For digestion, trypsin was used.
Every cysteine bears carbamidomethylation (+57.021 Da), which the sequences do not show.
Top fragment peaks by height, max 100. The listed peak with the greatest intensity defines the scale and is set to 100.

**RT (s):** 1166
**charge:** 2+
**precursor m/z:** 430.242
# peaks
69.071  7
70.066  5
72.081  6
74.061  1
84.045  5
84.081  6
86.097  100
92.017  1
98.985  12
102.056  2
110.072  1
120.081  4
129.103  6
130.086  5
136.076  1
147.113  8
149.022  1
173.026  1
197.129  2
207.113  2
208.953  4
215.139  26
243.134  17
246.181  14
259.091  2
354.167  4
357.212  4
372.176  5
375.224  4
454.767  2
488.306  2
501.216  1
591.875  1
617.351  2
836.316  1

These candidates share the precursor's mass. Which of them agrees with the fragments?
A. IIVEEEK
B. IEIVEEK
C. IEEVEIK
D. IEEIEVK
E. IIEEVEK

Option D, IEEIEVK. b and y ions matched in the spectrum: 1 for A, 3 for B, 5 for C, 7 for D and 2 for E.

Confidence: near certain, 99%
Fragment assignments: y1 (147.11); y2 (246.18); y3 (375.22); y4 (488.31); y5 (617.35); b2 (243.13); b3 (372.18); y1-H2O (129.10); y1-NH3 (130.09); y3-H2O (357.21); b3-H2O (354.17); a2 (215.14); internal EE (259.09); internal EEIE (501.22); imm. V (72.08); imm. E-H2O (84.05); imm. K-NH3 (84.08); imm. L/I (86.10); imm. E (102.06)